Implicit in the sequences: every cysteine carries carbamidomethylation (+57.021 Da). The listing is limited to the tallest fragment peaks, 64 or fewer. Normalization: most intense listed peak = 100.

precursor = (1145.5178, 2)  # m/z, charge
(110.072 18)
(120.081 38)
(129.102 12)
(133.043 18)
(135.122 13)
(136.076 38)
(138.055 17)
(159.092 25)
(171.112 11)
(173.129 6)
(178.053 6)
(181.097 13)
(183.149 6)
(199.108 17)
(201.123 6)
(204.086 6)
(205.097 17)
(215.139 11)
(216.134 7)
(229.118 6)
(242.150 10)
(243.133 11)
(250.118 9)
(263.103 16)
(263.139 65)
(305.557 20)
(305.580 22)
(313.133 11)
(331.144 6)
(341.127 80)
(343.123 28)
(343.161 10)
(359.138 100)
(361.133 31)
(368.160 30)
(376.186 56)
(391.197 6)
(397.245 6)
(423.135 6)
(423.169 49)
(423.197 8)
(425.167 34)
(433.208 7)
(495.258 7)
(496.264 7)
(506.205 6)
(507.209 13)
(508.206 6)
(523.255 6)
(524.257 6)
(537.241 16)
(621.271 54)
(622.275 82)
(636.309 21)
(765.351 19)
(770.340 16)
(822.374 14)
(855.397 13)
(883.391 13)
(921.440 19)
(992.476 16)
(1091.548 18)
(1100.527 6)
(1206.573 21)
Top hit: DGIHNVEGVAVDWMGDNLYW
Conf.: 99%
PTMs: none | Calculated mass: 2289.0161 Da | Explained intensity: 23% | Protein match: Prolow-density lipoprotein receptor-related protein 1 (Lrp1, Q91ZX7) | Position in protein: 600-619 | Cleavage: one end was not made by the enzyme
Identified fragments: 136.076 is immonium Y | 368.160 is y2 | 159.092 is immonium W | 1206.573 is b12 | 636.309 is b6 | 765.351 is b7 | 921.440 is b9 | 1091.548 is b11 | 110.072 is immonium H | 205.097 is y1 | 537.241 is b5 | 992.476 is b10 | 822.374 is b8 | 343.161 is NVE internal | 423.197 is b4 | 391.197 is NLY internal

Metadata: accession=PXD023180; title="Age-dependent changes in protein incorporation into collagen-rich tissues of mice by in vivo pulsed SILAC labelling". The sample was taken from Mus musculus. Sample details: treatment: pulsed SILAC heavy lysine diet. Digest: trypsin. Ion dissociation was performed by HCD.